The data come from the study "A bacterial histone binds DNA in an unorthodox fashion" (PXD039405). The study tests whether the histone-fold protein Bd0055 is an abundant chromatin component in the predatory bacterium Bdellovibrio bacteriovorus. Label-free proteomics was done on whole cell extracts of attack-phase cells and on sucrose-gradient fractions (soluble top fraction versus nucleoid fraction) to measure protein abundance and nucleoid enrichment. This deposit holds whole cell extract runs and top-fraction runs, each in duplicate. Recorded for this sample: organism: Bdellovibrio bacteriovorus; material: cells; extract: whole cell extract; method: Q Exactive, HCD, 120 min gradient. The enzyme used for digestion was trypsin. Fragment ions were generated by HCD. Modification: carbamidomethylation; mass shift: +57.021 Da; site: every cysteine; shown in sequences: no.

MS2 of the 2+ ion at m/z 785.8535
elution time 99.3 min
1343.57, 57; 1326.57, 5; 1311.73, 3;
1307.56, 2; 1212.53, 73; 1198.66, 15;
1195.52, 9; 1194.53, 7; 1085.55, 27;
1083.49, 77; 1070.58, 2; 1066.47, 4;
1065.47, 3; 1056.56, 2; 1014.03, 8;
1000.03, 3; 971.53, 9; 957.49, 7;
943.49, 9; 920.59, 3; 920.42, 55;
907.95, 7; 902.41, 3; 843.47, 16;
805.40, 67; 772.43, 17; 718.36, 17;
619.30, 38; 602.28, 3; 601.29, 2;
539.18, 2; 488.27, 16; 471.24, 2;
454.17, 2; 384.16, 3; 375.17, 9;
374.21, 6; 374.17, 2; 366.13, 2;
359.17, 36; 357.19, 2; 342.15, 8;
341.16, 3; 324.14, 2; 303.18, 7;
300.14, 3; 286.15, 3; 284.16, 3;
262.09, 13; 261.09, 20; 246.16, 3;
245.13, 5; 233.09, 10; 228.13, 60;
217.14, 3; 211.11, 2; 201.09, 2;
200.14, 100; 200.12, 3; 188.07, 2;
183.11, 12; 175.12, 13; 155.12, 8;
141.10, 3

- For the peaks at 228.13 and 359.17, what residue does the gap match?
  The gap is 131.04, which matches methionine (M), residue mass 131.04.

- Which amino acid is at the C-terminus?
  R (arginine).

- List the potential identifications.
  NLMEYDSVMNAQR
Confidence: 99%

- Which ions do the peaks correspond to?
  175.12: y1+
200.14: a2+
211.11: b2-NH3+
217.14: int(LM-CO)
228.13: b2+
233.09: int(ME-CO)
245.13: int(LM)
261.09: int(ME)
286.15: y2-NH3+
303.18: y2+
341.16: b3-H2O+
342.15: b3-NH3+
357.19: y3-NH3+
359.17: b3+
366.13: int(YDS)
374.17: int(LME)
374.21: y3+
602.28: y5-NH3+
619.30: y5+
718.36: y6+
805.40: y7+
902.41: y8-H2O+
920.42: y8+
1065.47: y9-H2O+
1066.47: y9-NH3+
1083.49: y9+
1212.53: y10+
1343.57: y11+

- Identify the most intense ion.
  Identity of m/z 200.14: a2+ - the first 2 residues (NL), charge 1+, minus CO.

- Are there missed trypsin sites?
  Missed sites: 0.

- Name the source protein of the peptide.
  Protein translocase subunit SecA (secA, Q6MR29, Bdellovibrio bacteriovorus), residues 631 to 643.